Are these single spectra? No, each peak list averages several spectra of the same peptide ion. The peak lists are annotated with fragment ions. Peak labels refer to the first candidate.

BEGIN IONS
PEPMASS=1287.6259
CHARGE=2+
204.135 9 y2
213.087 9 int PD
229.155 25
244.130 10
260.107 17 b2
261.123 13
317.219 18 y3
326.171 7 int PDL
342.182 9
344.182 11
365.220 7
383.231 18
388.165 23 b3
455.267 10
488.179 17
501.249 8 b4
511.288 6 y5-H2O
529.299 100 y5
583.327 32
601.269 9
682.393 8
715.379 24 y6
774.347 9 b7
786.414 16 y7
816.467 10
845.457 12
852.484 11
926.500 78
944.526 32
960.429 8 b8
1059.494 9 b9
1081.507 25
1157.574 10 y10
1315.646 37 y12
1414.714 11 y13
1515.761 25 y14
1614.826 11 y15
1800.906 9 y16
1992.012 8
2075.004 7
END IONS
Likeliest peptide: MQQLSGEWVTVGTGWQAWPDLGK
Match confidence: 99%
Modified residues: none
Chemical formula: C117H172N30O34S
Calculated monoisotopic mass: 2573.2373 Da
Share of listed intensity explained: 51%
Protein: tRNA threonylcarbamoyladenosine biosynthesis protein TsaB (tsaB, P76256)
Species: Escherichia coli
Order not shown by the fragments: M1-Q2, S5-E7, G12-T13, G14-Q16, P19-D20, G22-K23

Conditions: Source organism: Escherichia coli. Fragmentation used: HCD.